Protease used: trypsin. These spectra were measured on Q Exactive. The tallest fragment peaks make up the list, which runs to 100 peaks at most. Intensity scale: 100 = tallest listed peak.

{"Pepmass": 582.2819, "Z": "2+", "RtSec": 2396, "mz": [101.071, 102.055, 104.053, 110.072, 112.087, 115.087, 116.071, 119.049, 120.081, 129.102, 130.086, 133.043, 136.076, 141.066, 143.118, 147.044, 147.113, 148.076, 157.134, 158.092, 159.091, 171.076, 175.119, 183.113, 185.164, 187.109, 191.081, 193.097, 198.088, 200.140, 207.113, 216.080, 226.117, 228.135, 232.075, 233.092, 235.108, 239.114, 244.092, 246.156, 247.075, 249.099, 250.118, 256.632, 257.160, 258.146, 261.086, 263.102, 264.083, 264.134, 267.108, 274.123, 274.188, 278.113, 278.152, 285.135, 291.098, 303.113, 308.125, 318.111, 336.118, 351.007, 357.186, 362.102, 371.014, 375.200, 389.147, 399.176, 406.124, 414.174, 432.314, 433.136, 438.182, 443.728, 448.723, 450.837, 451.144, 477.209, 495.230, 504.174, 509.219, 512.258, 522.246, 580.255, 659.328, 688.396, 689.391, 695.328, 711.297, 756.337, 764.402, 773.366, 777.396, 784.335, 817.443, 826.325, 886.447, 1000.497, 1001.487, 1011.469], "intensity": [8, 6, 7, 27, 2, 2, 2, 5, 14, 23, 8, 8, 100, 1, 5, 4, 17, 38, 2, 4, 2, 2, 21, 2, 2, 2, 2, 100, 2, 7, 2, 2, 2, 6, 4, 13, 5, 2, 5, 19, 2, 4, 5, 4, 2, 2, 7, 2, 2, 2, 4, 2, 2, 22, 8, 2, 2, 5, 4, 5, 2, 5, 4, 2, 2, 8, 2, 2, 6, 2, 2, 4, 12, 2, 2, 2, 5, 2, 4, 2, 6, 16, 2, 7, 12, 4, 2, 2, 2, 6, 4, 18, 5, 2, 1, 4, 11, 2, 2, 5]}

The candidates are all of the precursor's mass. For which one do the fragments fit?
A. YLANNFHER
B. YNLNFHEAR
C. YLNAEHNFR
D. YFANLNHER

Answer: B (YNLNFHEAR).

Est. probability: 0.99
Peak assignments:
136.08  immonium Y
110.07  immonium H
278.11  b2
175.12  y1
246.16  y2
773.37  y6
512.26  y4
120.08  immonium F
659.33  y5
886.45  y7
375.20  y3
200.14  NL-CO internal
261.09  b2-NH3
228.14  NL internal
756.34  y6-NH3
102.06  immonium E
250.12  a2
249.10  HE-H2O internal
495.23  b8(2+)
357.19  y3-H2O
267.11  HE internal
256.63  y4(2+)
158.09  y1-NH3
1000.50  y8
399.18  NFH internal
285.14  FH internal
239.11  HE-CO internal
443.73  y7(2+)
414.17  FHE internal
112.09  immonium R-NH3